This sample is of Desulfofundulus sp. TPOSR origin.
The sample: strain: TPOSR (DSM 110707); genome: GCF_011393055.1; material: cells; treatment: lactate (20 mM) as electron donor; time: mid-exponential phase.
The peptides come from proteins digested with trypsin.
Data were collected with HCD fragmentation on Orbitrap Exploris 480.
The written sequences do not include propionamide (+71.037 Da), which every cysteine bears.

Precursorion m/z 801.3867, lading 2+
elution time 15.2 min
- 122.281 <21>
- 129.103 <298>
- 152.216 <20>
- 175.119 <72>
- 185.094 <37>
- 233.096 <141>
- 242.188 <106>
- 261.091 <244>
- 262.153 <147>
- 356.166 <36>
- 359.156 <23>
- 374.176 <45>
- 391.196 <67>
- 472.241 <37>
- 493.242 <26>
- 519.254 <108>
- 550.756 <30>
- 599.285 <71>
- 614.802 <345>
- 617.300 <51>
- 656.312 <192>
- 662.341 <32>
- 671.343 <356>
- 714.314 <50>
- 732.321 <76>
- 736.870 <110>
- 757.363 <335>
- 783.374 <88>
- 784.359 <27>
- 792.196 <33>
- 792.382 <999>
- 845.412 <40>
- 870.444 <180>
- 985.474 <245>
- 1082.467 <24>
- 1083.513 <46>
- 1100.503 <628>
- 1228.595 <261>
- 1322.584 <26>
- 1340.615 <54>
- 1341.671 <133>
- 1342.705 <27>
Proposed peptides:
1. EMLKDDITHQESR (99%)
Formula: C65H108N20O25S | Calculated monoisotopic mass: 1600.7515 Da | Mass error: +4.6 ppm | Protein match: Mycofactocin maturase MftC (SAMN02745219_03069, A0A1M6L758) | Residues: 219-231 | Precursor neutral mass: 1600.759 Da
Peak annotations: y1 175.119; a2 233.096; internal-LK 242.188; b2 261.091; y2 262.153; b3-H2O 356.166; internal-KDD 359.156; b3 374.176; y3 391.196; internal-LKDD 472.241; y8^2+ 493.242; y4 519.254; y9^2+ 550.756; b5-H2O 599.285; y10^2+ 614.802; b5 617.300; y5 656.312; y11-H2O^2+ 662.341; y11^2+ 671.343; b6 732.321; y12^2+ 736.870; y6 757.363; prec-H2O^2+ 792.382; b7 845.412; y7 870.444; y8 985.474; b9 1083.513; y9 1100.503; y10 1228.595; b11 1340.615; y11 1341.671